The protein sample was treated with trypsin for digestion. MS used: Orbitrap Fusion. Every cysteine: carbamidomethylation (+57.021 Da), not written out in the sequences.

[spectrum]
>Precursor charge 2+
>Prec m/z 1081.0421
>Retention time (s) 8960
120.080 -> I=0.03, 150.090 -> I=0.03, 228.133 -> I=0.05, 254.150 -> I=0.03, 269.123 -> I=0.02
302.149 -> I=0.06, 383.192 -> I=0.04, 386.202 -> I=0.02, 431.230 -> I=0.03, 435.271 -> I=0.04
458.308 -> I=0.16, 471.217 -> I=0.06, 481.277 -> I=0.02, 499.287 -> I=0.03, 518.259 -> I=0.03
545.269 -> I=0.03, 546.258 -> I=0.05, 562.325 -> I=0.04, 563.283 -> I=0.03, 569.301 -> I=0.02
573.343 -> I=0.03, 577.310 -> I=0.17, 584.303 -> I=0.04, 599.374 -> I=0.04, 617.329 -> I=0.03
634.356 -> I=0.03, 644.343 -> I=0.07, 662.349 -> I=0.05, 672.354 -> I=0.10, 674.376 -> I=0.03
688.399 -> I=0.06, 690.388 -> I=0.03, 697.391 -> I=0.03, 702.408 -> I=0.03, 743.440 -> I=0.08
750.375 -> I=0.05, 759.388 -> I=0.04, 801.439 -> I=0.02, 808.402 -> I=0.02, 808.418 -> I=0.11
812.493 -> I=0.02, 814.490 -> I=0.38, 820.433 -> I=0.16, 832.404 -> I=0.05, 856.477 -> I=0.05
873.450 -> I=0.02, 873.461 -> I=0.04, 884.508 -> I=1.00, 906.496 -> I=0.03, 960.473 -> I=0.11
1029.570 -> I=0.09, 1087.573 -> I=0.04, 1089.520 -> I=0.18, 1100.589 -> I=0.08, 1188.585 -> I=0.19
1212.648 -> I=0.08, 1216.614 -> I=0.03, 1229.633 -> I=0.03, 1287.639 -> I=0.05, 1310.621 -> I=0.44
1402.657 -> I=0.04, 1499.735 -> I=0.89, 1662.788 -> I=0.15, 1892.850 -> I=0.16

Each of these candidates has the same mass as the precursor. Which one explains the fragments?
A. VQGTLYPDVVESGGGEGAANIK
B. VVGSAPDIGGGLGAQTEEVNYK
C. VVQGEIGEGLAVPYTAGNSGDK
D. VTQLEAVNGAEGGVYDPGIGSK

Option: A; peptide: VQGTLYPDVVESGGGEGAANIK.

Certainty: 0.99
What each peak is: 228.133 b2; 386.202 b4; 481.277 b5-H2O; 499.287 b5; 545.269 y12^2+; 573.343 y6; 634.356 a6; 644.343 y14^2+; 662.349 b6; 750.375 y16^2+; 759.388 y8; 873.450 y10; 960.473 y11; 1089.520 y12; 1188.585 y13; 1287.639 y14; 1402.657 b14; 1499.735 y16; 1662.788 y17